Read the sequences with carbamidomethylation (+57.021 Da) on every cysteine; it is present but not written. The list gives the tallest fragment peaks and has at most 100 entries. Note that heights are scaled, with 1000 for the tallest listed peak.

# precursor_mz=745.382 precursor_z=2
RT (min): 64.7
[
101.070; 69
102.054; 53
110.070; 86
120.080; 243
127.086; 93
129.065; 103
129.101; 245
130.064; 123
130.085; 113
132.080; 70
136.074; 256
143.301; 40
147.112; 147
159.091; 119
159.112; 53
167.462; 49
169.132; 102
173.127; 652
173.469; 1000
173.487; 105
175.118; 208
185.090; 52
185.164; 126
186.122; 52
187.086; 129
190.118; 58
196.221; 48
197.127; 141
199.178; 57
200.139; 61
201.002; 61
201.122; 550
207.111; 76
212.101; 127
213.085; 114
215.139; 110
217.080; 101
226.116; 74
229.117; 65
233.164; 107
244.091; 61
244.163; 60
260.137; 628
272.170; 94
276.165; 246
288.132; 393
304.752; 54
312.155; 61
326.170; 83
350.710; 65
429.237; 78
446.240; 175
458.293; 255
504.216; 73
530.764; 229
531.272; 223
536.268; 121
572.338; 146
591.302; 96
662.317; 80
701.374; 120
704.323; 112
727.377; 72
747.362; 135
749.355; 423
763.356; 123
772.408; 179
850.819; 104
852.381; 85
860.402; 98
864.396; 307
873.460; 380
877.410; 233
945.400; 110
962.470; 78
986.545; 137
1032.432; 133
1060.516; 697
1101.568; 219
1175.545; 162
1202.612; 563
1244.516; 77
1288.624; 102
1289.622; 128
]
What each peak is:
y1 +K	147.112
y4 +PTI	458.293
y5 +N	572.338
y6 +E	701.374
y7 +A	772.408
y8 +T	873.460
y9 +L	986.545
y10 +D	1101.568
y11 +T	1202.612
b2 +TW	288.132
y1-H2O	129.101
y1-NH3	130.085
a2	260.137
imm E	102.054
imm W	159.091
Proposed peptides: {"TWTDLTAENPTIK": "99%"}
Modifications: none
Monoisotopic mass: 1488.7460 Da
Matched intensity: 26%
Bond coverage: 9 of 12
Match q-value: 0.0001
Measured neutral mass: 1488.749 Da
Order not fixed by the main ion series: T1-W2, P10-I12
Looks chimeric with: TVLDPVTGDLSDTR, charge 2, m/z 744.88; its peaks: y1 175.118, b2 201.122, y2 276.165, y5 591.302, y7 763.356, y8 864.396, y10 1060.516, y11 1175.545, y12 1288.624

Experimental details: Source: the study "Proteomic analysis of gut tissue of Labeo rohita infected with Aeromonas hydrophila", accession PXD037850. Material from Labeo rohita was analysed. Proteomic comparison of intestine tissue of Labeo rohita (rohu) infected with Aeromonas hydrophila versus PBS-injected controls, sampled 48 hours after challenge. Label-free discovery proteomics on four pooled samples per group, with targeted SRM validation. Recorded for this sample: material: intestine tissue; treatment: vehicle (PBS injection); time: 48 hours post infection. Protease for the digest: trypsin. Which instrument and fragmentation? Orbitrap Fusion and HCD.